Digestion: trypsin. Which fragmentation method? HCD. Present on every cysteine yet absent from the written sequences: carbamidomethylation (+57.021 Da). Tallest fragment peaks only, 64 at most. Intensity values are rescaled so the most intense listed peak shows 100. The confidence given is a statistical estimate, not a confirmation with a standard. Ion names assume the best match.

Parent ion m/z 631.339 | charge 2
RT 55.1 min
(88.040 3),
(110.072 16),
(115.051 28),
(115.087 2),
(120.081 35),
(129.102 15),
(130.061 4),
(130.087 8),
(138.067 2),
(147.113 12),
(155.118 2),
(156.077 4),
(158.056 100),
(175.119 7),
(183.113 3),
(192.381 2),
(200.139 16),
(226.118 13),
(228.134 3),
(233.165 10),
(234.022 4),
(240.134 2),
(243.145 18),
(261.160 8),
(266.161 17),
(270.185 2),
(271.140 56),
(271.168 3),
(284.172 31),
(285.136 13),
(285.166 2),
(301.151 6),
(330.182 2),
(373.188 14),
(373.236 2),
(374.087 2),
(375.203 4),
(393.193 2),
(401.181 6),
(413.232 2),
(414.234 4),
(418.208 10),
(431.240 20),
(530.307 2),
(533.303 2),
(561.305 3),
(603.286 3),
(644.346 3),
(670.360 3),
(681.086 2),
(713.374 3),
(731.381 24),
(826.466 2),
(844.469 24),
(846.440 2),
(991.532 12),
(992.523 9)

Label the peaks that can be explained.
147.113 y1; 284.172 y2; 431.240 y3; 530.307 y4; 644.346 y5; 731.381 y6; 844.469 y7; 991.532 y8; 158.056 b1; 271.140 b2; 418.208 b3; 129.102 y1-H2O; 130.087 y1-NH3; 266.161 y2-H2O; 413.232 y3-H2O; 713.374 y6-H2O; 401.181 b3-NH3; 130.061 a1; 243.145 a2; 233.165 int. LF-CO; 261.160 int. LF; 285.136 int. FH; 301.151 int. SNV; 414.234 int. LSNV; 110.072 immonium H; 120.081 immonium F

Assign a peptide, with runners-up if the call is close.
(+43.01)-NLFLSNVFHK (near certain, 99%)